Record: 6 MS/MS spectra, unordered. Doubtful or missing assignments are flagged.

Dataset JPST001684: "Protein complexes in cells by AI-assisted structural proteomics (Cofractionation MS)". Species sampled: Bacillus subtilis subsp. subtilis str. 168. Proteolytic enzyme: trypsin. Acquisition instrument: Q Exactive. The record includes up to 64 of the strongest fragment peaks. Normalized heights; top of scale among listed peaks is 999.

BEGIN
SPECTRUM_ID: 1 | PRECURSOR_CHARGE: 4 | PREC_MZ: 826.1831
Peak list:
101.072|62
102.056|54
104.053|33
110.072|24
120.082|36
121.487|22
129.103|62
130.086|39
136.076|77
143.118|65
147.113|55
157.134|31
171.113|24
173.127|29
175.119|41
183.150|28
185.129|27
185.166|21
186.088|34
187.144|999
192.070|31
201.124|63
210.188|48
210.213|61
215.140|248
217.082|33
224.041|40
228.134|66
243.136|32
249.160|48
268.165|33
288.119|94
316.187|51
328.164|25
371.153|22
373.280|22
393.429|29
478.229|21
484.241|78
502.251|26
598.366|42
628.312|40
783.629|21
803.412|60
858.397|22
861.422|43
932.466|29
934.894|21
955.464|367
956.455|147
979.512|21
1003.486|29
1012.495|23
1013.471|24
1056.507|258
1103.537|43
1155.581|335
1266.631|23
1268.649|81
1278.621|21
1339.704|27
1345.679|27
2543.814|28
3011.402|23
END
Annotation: y1+ +R (175.119), y6+ (628.312), y8+ +TE (858.397), y9+ +P (955.464), y9++ (478.229), y10+ +T (1056.507), y11+ +V (1155.581), y12+ +I (1268.649), y13+ +A (1339.704), b2+ +TI (215.140), b3+ +T (316.187), b5+ +DA (502.251), b5-H2O+ (484.241), b13-NH3+ (1278.621), a2+ (187.144), IG-CO internal (143.118), AI-CO internal (157.134), IG internal (171.113), VT-CO internal (173.127), AI internal (185.129), GQ internal (186.088), VT internal (201.124), TD internal (217.082), IN internal (228.134), TDA internal (288.119), NAAA internal (328.164), immonium Q (101.072), immonium E (102.056), immonium H (110.072)
Top candidate: TITDAIGQSVAHTAINLNAAAIVTPTESGHTAR, 0.90
Formula: C140H233N43O49
Monoisotopic mass: 3300.7062 Da
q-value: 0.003
From protein: Pyruvate kinase (pyk, P80885)

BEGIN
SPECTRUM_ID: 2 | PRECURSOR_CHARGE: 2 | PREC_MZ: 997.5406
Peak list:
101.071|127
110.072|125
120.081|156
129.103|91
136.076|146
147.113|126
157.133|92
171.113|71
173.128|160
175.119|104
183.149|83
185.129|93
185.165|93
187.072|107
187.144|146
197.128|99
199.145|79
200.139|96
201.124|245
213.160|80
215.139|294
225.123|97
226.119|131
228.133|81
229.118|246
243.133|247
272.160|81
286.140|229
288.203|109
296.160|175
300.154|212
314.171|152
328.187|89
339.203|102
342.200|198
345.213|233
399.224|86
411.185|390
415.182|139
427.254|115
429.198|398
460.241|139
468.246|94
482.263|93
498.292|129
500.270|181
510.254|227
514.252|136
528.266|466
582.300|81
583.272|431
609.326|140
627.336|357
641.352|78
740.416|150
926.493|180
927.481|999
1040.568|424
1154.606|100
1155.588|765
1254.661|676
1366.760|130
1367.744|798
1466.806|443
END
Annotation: y1+ +K (147.113), y3+ +PT (345.213), y4+ +N[+0.9840] (460.241), y8+ (927.481), y9+ +I (1040.568), y10+ +D (1155.588), y11+ +V (1254.661), y12+ +L (1367.744), y13+ +V (1466.806), b2+ +EL (243.133), b3+ +A (314.171), b4+ +D (429.198), b5+ +V (528.266), b6+ +V (627.336), b7+ +L (740.416), y1-H2O+ (129.103), y3-NH3+ (328.187), b2-H2O+ (225.123), b3-H2O+ (296.160), b4-H2O+ (411.185), b5-H2O+ (510.254), b6-H2O+ (609.326), a2+ (215.139), a5+ (500.270), LA-CO internal (157.133), LA internal (185.129), VL-CO internal (185.165), AD internal (187.072), VV internal (199.145), DI-CO internal (201.124), VL internal (213.160), PQ internal (226.119), DI internal (229.118), ADV internal (286.140), LAD internal (300.154), IPQ internal (339.203), LADV internal (399.224), DVVL internal (427.254), PQLE internal (468.246), PQLEN[+0.9840] internal (583.272), immonium Q (101.071)
Top candidate: ELADVVLVDIPQLEN[+0.9840]PTK, 0.98
Formula: C89H148N20O31
Monoisotopic mass: 1993.0619 Da
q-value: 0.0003
From protein: Malate dehydrogenase (mdh, P49814)

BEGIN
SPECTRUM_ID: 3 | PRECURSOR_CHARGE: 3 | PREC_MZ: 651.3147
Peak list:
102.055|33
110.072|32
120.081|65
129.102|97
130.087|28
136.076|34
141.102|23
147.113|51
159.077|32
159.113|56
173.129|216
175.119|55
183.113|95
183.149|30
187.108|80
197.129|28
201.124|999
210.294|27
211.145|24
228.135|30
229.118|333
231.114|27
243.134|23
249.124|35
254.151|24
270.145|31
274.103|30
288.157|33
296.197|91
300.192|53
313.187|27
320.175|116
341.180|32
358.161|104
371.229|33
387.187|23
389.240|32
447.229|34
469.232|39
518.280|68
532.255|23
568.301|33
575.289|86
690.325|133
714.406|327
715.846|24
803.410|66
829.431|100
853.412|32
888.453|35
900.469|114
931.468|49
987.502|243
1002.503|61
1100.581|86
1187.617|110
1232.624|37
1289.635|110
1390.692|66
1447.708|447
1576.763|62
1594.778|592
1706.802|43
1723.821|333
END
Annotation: y1+ +R (175.119), y4+ +GTN (447.229), y6+ +GA (575.289), y9+ +GE[+14.0157]I (888.453), y12+ +GMR (1232.624), y13+ +G (1289.635), y14+ +T (1390.692), y15+ +G (1447.708), y16+ +F (1594.778), y17+ +E (1723.821), b2+ +DL (229.118), b3+ +E (358.161), y15-NH3++ (715.846), y16-H2O+ (1576.763), y17-NH3+ (1706.802), y17-H2O++ (853.412), a2+ (201.124), GT internal (159.077), LE internal (243.134), immonium E (102.055), immonium F (120.081)
Top candidate: DLEFGTGGMRGE[+14.0157]IGAGTNR, 0.85
Formula: C80H130N26O29S
Monoisotopic mass: 1950.9218 Da
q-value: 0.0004
From protein: Phosphoglucomutase (pgcA, P18159)

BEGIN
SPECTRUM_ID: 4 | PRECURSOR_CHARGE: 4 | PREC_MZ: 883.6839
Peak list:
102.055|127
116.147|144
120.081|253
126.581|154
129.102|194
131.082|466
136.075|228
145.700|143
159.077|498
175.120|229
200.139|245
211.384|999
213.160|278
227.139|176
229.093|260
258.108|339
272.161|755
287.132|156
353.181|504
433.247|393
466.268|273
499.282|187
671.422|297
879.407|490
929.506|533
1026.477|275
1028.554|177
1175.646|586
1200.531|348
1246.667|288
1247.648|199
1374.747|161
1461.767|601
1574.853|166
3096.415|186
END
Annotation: no ion series assigned
Top candidate: no reliable match

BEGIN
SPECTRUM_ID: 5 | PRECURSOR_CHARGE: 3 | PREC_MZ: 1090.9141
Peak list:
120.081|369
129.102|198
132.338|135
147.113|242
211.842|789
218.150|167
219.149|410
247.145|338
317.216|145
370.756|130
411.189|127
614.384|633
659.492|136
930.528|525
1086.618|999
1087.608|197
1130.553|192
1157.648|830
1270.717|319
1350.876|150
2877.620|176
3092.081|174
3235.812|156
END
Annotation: y1+ +K (147.113), y2+ +A (218.150), y3+ +V (317.216), y6+ +PSL (614.384), y9+ +TTN (930.528), y11+ +GV (1086.618), y12+ +A (1157.648), y13+ +L (1270.717), b2+ +FV (247.145), y1-H2O+ (129.102), a2+ (219.149), immonium F (120.081)
Top candidate: FVDTANIDEIREANELGILAGVTTNPSLVAK, 0.90
Formula: C143H236N38O49
Monoisotopic mass: 3269.7143 Da
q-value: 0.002
From protein: Transaldolase (tal, P19669)

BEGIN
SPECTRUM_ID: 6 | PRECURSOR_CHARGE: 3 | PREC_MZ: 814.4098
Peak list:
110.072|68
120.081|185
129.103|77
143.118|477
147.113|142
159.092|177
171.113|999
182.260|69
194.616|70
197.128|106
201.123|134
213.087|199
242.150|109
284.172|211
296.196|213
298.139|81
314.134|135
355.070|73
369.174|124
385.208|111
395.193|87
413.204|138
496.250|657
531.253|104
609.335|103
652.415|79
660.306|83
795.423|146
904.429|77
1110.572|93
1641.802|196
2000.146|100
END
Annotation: y1+ +K (147.113), y2+ +H (284.172), y4+ +PN[+0.9840] (496.250), y5+ +L (609.335), y6+ +W (795.423), b2+ +VA (171.113), b3+ +A (242.150), y1-H2O+ (129.103), a2+ (143.118), TV internal (201.123), PD internal (213.087), PDT internal (314.134), PDTV internal (413.204), PFSQA internal (531.253), immonium H (110.072), immonium F (120.081), immonium W (159.092)
Top candidate: VAAPDTVFPFSQAESVWLPN[+0.9840]HK, 0.90
Formula: C114H165N27O33
Monoisotopic mass: 2440.2063 Da
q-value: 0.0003
From protein: Pyruvate dehydrogenase E1 component subunit beta (pdhB, P21882)